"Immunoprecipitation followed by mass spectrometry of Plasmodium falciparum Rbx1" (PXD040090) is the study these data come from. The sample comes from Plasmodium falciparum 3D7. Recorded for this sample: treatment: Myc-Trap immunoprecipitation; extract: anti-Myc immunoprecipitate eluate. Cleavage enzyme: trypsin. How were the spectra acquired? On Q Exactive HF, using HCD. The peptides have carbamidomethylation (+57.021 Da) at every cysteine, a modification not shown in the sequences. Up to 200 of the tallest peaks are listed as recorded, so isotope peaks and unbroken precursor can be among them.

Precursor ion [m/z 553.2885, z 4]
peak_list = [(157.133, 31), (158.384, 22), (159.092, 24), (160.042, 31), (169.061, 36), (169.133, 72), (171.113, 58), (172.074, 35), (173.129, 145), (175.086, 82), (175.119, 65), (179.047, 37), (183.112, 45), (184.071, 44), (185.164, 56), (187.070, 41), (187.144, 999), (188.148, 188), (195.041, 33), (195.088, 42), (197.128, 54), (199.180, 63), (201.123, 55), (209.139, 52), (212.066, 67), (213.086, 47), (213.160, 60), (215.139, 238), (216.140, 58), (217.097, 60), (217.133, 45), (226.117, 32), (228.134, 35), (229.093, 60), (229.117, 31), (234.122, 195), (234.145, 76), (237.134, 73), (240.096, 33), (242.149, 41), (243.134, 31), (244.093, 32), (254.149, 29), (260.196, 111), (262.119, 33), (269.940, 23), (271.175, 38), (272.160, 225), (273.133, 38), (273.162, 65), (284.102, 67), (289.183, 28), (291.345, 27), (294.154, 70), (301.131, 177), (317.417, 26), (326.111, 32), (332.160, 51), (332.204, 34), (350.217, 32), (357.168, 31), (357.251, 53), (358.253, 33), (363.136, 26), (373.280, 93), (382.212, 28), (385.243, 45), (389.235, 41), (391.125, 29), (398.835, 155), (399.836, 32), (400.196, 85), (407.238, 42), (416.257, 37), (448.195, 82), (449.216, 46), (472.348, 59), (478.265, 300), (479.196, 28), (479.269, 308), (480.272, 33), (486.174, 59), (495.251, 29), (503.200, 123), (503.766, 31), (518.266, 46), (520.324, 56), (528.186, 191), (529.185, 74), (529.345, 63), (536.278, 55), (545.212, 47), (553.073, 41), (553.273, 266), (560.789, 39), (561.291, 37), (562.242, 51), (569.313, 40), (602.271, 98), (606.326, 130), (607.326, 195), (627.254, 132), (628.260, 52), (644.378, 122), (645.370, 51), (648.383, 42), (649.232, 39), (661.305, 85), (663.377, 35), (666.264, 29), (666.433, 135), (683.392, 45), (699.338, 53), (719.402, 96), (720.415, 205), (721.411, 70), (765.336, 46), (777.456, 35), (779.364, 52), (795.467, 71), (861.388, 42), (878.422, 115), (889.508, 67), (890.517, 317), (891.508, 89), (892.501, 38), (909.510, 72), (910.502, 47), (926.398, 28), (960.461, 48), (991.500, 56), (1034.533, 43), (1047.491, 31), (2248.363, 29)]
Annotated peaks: y2 at 260.196, y3 at 373.280, y3++ at 187.144, y4 at 472.348, y6 at 666.433, y7 at 795.467, y8 at 909.510, y10++ at 569.313, b2 at 262.119, b4 at 562.242, b5 at 661.305, b8 at 960.461, y7-H2O at 777.456, y7-H2O++ at 389.235, y8-H2O at 891.508, y9-NH3++ at 503.766, y10-NH3++ at 560.789, b4-NH3 at 545.212, b12-H2O++ at 699.338, b15-NH3++ at 861.388, a2 at 234.122, int. GHV at 294.154, int. HVL at 350.217, int. YHV at 400.196, int. GHVL at 407.238, int. FYH at 448.195, y10-NH3++ 13C at 561.291
Likeliest peptide: NFYHVLEGINNNEGHVLIK
Assignment confidence: firm, 99%
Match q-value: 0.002 | Taxon: Plasmodium falciparum | Precursor neutral mass: 2209.125 Da | Specificity: one end was not made by the enzyme | Order not shown by the fragments: N1-F2, Y3-H4, L6-G8, G14-H15, I18-K19